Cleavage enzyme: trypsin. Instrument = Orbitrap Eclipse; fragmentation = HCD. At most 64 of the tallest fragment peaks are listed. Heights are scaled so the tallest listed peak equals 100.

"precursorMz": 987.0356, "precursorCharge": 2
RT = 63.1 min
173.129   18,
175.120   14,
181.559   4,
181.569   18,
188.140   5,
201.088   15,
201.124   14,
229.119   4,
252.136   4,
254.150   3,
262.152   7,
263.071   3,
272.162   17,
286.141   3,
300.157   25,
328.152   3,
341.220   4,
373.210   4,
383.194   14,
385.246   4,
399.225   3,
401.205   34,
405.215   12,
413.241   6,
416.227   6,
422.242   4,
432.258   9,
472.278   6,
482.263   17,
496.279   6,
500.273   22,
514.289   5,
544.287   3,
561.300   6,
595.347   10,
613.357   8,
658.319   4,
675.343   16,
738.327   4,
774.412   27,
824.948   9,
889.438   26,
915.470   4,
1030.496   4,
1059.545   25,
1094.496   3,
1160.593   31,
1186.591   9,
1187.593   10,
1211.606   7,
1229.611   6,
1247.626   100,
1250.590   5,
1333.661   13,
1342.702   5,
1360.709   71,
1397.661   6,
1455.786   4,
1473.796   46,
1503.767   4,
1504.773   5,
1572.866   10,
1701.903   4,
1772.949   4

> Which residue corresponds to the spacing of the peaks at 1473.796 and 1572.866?
The gap is 99.070, which matches valine (V), residue mass 99.068.

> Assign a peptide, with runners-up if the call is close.
TVAEVILSTK(ac)DVNEK(ac)SR 0.90

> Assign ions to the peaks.
y1 at 175.120, y2 at 262.152, y3 at 432.258, y4 at 561.300, y5 at 675.343, y6 at 774.412, y7 at 889.438, y8 at 1059.545, y9 at 1160.593, y10 at 1247.626, y11 at 1360.709, y12 at 1473.796, y13 at 1572.866, y14 at 1701.903, y15 at 1772.949, b2 at 201.124, b3 at 272.162, b4 at 401.205, b5 at 500.273, b6 at 613.357, y5-17 at 658.319, y10-18 at 1229.611, y11-18 at 1342.702, y12-18 at 1455.786, b3-18 at 254.150, b4-18 at 383.194, b5-18 at 482.263, b6-18 at 595.347, a2 at 173.129, a4 at 373.210, a5 at 472.278, internal AE at 201.088, internal EV at 229.119, internal K(ac)D at 286.141, internal EK(ac) at 300.157, internal VAEV at 399.225, internal AEVI at 413.241

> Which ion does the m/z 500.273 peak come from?
The ion b5 accounts for m/z 500.273: the first 5 residues (TVAEV), charge 1+.

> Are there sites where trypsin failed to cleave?
No, none.

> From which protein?
Ribosomal RNA-processing protein 12 (RRP12, Q12754), residues 826 to 842.